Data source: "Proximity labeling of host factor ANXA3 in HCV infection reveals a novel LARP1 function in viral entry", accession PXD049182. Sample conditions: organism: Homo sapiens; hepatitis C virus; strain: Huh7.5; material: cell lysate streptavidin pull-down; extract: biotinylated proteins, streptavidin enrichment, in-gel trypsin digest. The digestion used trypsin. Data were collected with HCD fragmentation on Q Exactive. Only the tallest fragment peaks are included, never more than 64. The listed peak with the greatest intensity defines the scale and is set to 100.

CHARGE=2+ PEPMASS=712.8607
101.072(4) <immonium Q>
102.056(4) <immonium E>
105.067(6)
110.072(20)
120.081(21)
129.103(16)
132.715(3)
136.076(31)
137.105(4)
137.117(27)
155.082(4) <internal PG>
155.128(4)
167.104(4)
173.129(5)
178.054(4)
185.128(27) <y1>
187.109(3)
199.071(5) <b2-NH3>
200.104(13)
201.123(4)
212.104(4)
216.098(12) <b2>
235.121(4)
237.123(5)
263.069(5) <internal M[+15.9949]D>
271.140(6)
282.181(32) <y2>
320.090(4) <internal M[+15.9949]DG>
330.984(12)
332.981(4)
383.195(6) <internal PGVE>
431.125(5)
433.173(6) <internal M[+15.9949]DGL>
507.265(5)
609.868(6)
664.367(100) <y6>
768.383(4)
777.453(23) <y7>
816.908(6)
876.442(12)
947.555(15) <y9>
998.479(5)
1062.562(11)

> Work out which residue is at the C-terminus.
It is arginine (R).

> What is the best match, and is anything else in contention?
SQM[+15.9949]DGLIPGVEPR[+10.0083], high

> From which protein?
Nucleolar protein 58 (NOP58, Q9Y2X3, Homo sapiens), residues 121 to 133.